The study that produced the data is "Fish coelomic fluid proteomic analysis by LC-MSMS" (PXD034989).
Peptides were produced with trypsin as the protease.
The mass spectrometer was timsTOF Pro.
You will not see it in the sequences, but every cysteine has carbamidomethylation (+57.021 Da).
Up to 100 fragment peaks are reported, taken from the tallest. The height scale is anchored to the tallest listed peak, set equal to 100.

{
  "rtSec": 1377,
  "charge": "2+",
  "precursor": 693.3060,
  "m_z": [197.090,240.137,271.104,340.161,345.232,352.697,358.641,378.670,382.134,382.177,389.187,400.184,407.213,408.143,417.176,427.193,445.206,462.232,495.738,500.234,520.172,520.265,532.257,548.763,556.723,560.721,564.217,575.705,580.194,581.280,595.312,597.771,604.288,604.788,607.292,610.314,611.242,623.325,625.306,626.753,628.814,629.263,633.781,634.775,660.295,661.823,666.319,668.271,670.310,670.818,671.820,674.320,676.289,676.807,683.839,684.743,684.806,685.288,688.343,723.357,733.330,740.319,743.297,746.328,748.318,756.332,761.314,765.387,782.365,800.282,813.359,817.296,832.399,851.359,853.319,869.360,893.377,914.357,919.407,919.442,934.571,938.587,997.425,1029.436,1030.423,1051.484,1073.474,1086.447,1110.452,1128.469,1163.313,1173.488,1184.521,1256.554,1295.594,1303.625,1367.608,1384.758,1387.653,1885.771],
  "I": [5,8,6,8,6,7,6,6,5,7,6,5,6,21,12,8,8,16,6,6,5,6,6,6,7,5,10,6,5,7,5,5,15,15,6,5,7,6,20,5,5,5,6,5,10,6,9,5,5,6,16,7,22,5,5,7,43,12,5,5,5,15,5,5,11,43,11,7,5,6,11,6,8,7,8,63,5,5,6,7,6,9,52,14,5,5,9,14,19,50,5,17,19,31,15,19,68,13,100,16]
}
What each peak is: {"b2-H2O": 240.137, "b3": 389.187, "int EDY": 408.143, "y3-NH3": 445.206, "y3": 462.232, "y4-H2O": 607.292, "b9-H2O^2": 611.242, "y4": 625.306, "b5-NH3": 629.263, "prec-NH3^2": 684.806, "y5": 740.319, "b6-H2O": 743.297, "b6": 761.314, "y6-H2O": 851.359, "y6": 869.360, "y7": 997.425, "b8": 1110.452, "y8": 1128.469, "y9": 1256.554}
Leading candidate: EKMQEDYWEK
Probability correct: 0.99
Mods: none
Molecular formula: C61H88N14O21S
Mass error: +0.4 ppm
Matched intensity: 32%
Backbone bonds with an ion: 8 of 9
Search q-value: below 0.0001
Order not shown by the fragments: E9-K10